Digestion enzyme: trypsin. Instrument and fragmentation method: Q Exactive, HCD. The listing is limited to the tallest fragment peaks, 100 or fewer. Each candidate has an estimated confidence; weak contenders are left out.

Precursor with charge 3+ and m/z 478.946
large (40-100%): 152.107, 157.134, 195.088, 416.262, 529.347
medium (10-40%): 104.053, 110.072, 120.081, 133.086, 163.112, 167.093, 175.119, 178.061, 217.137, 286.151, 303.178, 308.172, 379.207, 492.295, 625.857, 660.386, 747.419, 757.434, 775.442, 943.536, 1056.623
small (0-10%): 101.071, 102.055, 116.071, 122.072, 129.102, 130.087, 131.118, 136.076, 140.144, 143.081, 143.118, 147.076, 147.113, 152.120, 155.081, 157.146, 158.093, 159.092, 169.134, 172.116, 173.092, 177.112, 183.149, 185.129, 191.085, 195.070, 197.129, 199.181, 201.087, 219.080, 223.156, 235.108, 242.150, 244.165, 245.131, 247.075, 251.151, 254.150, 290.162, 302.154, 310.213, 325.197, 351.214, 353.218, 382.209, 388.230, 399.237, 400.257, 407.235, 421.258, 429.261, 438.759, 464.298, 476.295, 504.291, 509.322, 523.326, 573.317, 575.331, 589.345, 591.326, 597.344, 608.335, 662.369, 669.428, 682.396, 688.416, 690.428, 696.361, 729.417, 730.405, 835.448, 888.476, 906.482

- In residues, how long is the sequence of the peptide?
  12 residues long.

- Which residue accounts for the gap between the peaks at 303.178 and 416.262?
  Spacing 113.084 -> leucine or isoleucine (L/I), residue mass 113.084.

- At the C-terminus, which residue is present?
  Arginine (R)

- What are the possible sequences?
  AIGHIK[+68.0262]SMLLQR (99%)

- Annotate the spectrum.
  * 175.119 = y1+ +R
* 303.178 = y2+ +Q
* 416.262 = y3+ +L
* 529.347 = y4+ +L
* 660.386 = y5+ +M
* 747.419 = y6+ +S
* 943.536 = y7+ +K[+68.0262]
* 1056.623 = y8+ +I
* 597.344 = y9++ +H
* 625.857 = y10++ +G
* 682.396 = y11++ +I
* 185.129 = b2+ +AI
* 242.150 = b3+ +G
* 379.207 = b4+ +H
* 492.295 = b5+ +I
* 688.416 = b6+ +K[+68.0262]
* 775.442 = b7+ +S
* 388.230 = b7++
* 906.482 = b8+ +M
* 158.093 = y1-NH3+
* 286.151 = y2-NH3+
* 399.237 = y3-NH3+
* 757.434 = b7-H2O+
* 888.476 = b8-H2O+
* 157.134 = a2+
* 351.214 = a4+
* 464.298 = a5+
* 167.093 = internal-GH-CO
* 191.085 = internal-SM-CO
* 195.088 = internal-GH
* 217.137 = internal-ML-CO
* 219.080 = internal-SM
* 223.156 = internal-HI-CO
* 245.131 = internal-ML
* 251.151 = internal-HI
* 308.172 = internal-IGH
* 310.213 = internal-IK[+68.0262]
* 421.258 = internal-IGHI
* 504.291 = internal-GHIK[+68.0262]
* 101.071 = imm Q
* 104.053 = imm M
* 110.072 = imm H

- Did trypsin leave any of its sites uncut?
  The peptide contains none.

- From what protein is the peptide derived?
  Succinate dehydrogenase iron-sulfur subunit (sdhB, P07014), residues 225 to 236.

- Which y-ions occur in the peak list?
  y1, y2, y3, y4, y5, y6, y7, y8, y9, y10 and y11.

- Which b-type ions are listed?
  b2, b3, b4, b5, b6, b7 and b8.